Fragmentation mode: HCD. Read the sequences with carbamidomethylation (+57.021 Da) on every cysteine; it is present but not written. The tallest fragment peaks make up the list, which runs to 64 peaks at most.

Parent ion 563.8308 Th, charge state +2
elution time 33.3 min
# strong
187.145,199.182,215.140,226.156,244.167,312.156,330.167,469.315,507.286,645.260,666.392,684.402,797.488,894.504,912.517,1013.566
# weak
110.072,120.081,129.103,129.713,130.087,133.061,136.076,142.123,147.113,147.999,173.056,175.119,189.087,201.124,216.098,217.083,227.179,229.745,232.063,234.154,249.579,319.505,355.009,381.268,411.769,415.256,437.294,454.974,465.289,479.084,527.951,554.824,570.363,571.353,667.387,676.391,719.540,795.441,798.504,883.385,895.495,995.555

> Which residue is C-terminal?
K, lysine.

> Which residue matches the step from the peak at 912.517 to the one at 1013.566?
The match is threonine (T): gap 101.049, residue mass 101.048.

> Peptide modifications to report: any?
The answer is no.

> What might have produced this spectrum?
ITDINTPKPK
Probability: 0.99

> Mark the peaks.
| m/z | ion |
|---|---|
| 147.113 | y1 |
| 244.167 | y2 |
| 469.315 | y4 |
| 570.363 | y5 |
| 684.402 | y6 |
| 797.488 | y7 |
| 912.517 | y8 |
| 1013.566 | y9 |
| 507.286 | y9²⁺ |
| 215.140 | b2 |
| 330.167 | b3 |
| 129.103 | y1-H2O |
| 130.087 | y1-NH3 |
| 226.156 | y2-H2O |
| 666.392 | y6-H2O |
| 894.504 | y8-H2O |
| 895.495 | y8-NH3 |
| 995.555 | y9-H2O |
| 312.156 | b3-H2O |
| 187.145 | a2 |
| 554.824 | prec-H2O²⁺ |
| 189.087 | int. TD-CO |
| 216.098 | int. NT |
| 217.083 | int. TD |

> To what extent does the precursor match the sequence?
The error is +6.8 ppm, given a calculated m/z of 563.8270.

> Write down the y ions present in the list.
y1, y2, y4, y5, y6, y7, y8 and y9.

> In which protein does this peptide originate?
Neprilysin (MME, P08473), residues 10 to 19.

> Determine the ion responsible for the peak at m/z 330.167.
The peak at m/z 330.167 belongs to b3, i.e. the first 3 residues (ITD), charge 1+.